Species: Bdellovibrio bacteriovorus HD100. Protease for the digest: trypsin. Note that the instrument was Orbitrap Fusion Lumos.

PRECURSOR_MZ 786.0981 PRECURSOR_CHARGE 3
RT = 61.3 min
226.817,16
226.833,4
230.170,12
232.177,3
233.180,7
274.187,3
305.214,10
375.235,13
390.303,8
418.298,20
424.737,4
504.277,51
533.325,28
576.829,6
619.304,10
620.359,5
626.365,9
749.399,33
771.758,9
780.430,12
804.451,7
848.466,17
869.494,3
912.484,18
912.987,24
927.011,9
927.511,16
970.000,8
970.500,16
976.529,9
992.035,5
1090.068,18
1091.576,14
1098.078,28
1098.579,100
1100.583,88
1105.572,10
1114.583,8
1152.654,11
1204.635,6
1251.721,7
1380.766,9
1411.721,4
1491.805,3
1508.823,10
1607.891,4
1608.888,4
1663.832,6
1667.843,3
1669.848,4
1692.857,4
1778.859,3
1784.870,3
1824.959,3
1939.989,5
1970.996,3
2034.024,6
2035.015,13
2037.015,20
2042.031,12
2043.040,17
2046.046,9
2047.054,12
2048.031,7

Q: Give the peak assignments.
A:
mz,ion
274.187,y2
305.214,intact tag
375.235,y3
390.303,a1
418.298,b1
504.277,y4
533.325,b2
576.829,y7(2+)
619.304,y5
620.359,b3
626.365,y8(2+)
749.399,b4
780.430,p-NH3(3+)
804.451,y11(2+)
848.466,b5
869.494,b10(2+)
912.484,y13(2+)
912.987,y13(2+) iso1
927.011,b11(2+)
927.511,b11(2+) iso1
970.000,y14(2+)
970.500,y14(2+) iso1
976.529,b6
1105.572,b7
1152.654,y7
1204.635,b8
1251.721,y8
1380.766,y9
1491.805,y10-NH3
1508.823,y10
1607.891,y11
1608.888,y11 iso1

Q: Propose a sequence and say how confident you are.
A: [+304.2071]-IDSEVQEVTK[+304.2071]DETVR
Assignment confidence: very high, 99%

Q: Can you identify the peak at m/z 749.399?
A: For m/z 749.399, the assignment is b4: the first 4 residues (IDSE), charge 1+.

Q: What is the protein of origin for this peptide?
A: Outer membrane protein assembly factor BamA (Bd1493, Q6MMX9), residues 176 to 190.

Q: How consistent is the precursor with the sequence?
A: Calculated m/z 786.0999 implies an error of -2.3 ppm.